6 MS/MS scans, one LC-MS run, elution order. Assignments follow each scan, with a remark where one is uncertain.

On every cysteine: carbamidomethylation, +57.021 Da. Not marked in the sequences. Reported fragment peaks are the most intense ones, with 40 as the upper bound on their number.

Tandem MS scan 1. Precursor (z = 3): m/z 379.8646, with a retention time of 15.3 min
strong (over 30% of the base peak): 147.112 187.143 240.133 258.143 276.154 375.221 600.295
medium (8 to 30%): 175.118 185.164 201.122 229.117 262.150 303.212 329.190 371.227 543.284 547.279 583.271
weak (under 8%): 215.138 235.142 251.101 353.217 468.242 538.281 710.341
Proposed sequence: KQ[Deamidated]INDYVEK
Reliability: tentative
Other possibilities: KQIN[Deamidated]DYVEK, doubtful
Same sequence; the site is what is uncertain.
Precursor neutral mass: 1136.572 Da
Fragment matches (top candidate):
| m/z | ion |
|---|---|
| 147.112 | y1 |
| 201.122 | internal VE-28 |
| 229.117 | internal VE |
| 240.133 | b2-18 |
| 258.143 | b2 |
| 276.154 | y2 |
| 353.217 | b3-18 |
| 371.227 | b3 |
| 375.221 | y3 |
| 468.242 | b4-17 |
| 538.281 | y4 |
| 583.271 | b5-17 |
| 600.295 | b5 |

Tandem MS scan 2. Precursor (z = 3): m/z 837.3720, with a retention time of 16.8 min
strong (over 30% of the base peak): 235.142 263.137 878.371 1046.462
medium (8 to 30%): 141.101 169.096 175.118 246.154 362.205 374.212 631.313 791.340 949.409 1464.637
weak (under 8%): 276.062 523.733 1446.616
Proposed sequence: YVVVSHTAGSSCN[Deamidated]TPASCQQ[Deamidated]QAR
Reliability: tentative
Other possibilities: YVVVSHTAGSSCN[Deamidated]TPASCQ[Deamidated]QQAR, doubtful; YVVVSHTAGSSCN[Deamidated]TPASCQQQ[Deamidated]AR, doubtful
Same sequence; the site is what is uncertain.
Precursor neutral mass: 2509.094 Da
Fragment matches (top candidate):
| m/z | ion |
|---|---|
| 141.101 | internal PA-28 |
| 169.096 | internal PA |
| 175.118 | y1 |
| 235.142 | a2 |
| 246.154 | y2 |
| 263.137 | b2 |
| 276.062 | internal CN[Deamidated] |
| 362.205 | b3 |
| 374.212 | y3 |
| 523.733 | y9^2+ |
| 631.313 | y5 |
| 791.340 | y6 |
| 878.371 | y7 |
| 949.409 | y8 |
| 1046.462 | y9 |
| 1446.616 | b14-18 |
| 1464.637 | b14 |

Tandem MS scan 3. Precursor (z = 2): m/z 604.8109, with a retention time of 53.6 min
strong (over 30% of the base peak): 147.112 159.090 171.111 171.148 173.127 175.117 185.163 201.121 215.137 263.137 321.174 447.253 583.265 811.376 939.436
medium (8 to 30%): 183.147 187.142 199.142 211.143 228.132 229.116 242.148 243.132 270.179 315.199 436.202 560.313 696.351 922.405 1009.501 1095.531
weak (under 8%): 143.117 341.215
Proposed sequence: LGVQDLFN[Deamidated]SSK
Reliability: confident
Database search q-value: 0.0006
Precursor neutral mass: 1207.607 Da
Order not shown by the fragments: none
Fragment matches:
| m/z | ion |
|---|---|
| 143.117 | a2 |
| 147.112 | y1 |
| 171.111 | b2 |
| 270.179 | b3 |
| 321.174 | y3 |
| 436.202 | y4 |
| 583.265 | y5 |
| 696.351 | y6 |
| 811.376 | y7 |
| 922.405 | y8-17 |
| 939.436 | y8 |
| 1095.531 | y10 |

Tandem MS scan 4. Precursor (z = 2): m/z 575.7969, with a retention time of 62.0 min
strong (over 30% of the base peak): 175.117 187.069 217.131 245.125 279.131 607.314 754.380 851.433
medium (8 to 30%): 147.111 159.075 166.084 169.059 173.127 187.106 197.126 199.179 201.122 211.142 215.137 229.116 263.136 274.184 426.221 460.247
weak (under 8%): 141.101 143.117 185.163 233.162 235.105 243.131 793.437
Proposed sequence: Q[Deamidated]GIPFFGQ[Deamidated]VR
Reliability: confident
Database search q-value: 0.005
Precursor neutral mass: 1149.579 Da
Order not shown by the fragments: Q1-G2, G7-Q8
Fragment matches:
| m/z | ion |
|---|---|
| 159.075 | a2 |
| 169.059 | b2-18 |
| 175.117 | y1 |
| 187.069 | b2 |
| 201.122 | internal Q[Deamidated]V-28 |
| 211.142 | internal IP |
| 217.131 | internal PF-28 |
| 229.116 | internal Q[Deamidated]V |
| 245.125 | internal PF |
| 274.184 | y2 |
| 426.221 | y7^2+ |
| 460.247 | y4 |
| 607.314 | y5 |
| 754.380 | y6 |
| 851.433 | y7 |

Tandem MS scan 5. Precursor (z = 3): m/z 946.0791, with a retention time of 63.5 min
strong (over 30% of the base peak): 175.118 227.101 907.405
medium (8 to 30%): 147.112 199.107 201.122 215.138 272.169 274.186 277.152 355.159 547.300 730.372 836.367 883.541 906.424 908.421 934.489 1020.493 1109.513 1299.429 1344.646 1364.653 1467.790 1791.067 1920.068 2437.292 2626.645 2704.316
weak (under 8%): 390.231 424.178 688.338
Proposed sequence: YLLFCM[Oxidation]ENSAEPEQ[Deamidated]SLACQ[Deamidated]CLVR
Reliability: tentative
Other possibilities: YLLFCM[Oxidation]EN[Deamidated]SAEPEQSLACQ[Deamidated]CLVR, doubtful; YLLFCMEN[Deamidated]SAEP[Oxidation]EQSLACQ[Deamidated]CLVR, doubtful
Same sequence; the site is what is uncertain.
Precursor neutral mass: 2835.215 Da
Fragment matches (top candidate):
| m/z | ion |
|---|---|
| 175.118 | y1 |
| 199.107 | internal EP-28 |
| 201.122 | internal SL |
| 227.101 | internal EP |
| 274.186 | y2 |
| 277.152 | b2 |
| 390.231 | b3 |
| 547.300 | y4 |
| 836.367 | y6 |
| 907.405 | y7 |
| 1020.493 | y8 |

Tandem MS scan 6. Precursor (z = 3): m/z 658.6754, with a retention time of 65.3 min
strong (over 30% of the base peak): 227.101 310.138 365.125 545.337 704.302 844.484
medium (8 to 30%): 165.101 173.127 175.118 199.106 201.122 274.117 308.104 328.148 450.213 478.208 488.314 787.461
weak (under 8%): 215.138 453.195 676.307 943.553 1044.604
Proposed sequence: FCGLPQPETVGQ[Deamidated]LGTVLR via the M+1 peak
Reliability: leaning
Other possibilities: FCGLPQ[Deamidated]PETVGQ[Deamidated]LGTVLR, doubtful
Deamidation and a 13C precursor both add about 1 Da.
Precursor neutral mass: 1973.004 Da (M+1 peak)
Fragment matches (top candidate):
| m/z | ion |
|---|---|
| 173.127 | internal TV-28 |
| 175.118 | y1 |
| 199.106 | internal PE-28 |
| 201.122 | internal TV |
| 227.101 | internal PE |
| 308.104 | b2 |
| 310.138 | internal PET-18 |
| 328.148 | internal PET |
| 365.125 | b3 |
| 450.213 | a4 |
| 478.208 | b4 |
| 488.314 | y4 |
| 545.337 | y5 |
| 787.461 | y7 |
| 844.484 | y8 |
| 943.553 | y9 |
| 1044.604 | y10 |

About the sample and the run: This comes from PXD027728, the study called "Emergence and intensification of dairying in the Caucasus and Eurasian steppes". The sample comes from Homo sapiens. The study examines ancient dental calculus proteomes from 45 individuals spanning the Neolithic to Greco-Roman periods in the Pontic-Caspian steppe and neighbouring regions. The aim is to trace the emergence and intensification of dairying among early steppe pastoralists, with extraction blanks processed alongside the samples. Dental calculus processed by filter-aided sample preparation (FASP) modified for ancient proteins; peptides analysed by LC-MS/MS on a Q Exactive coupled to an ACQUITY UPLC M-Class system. The sample: material: dental calculus. The proteins had been digested by trypsin. The instrument was Q Exactive.